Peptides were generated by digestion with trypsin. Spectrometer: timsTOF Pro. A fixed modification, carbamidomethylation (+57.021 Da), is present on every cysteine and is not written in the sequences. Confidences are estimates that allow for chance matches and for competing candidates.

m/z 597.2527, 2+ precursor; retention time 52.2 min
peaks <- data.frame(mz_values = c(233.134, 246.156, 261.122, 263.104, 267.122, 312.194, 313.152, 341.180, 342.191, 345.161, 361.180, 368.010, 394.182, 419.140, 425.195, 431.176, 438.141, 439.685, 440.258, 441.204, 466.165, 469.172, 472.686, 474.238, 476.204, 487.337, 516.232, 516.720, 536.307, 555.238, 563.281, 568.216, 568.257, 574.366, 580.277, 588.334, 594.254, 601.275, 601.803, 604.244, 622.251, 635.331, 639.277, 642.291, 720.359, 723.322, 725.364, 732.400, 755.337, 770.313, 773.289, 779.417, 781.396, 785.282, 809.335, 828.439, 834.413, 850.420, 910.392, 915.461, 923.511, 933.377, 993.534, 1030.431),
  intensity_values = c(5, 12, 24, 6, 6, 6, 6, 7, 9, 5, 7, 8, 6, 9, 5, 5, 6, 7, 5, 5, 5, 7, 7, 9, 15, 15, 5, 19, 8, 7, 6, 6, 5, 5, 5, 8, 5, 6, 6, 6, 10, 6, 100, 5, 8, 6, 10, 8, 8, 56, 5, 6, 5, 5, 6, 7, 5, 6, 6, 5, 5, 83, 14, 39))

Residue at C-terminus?
Arginine (R).

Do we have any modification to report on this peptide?
No, none.

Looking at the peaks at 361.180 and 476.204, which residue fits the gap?
The difference is 115.024, which corresponds to aspartate (D), residue mass 115.027.

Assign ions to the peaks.
246.156 → y2
361.180 → y3
476.204 → y4
639.277 → y5
770.313 → y6
933.377 → y7
1030.431 → y8
261.122 → b2
555.238 → b4
622.251 → y5-NH3
785.282 → internal-PYMYDD

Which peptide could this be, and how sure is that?
#1 YPYMYDDAR	0.99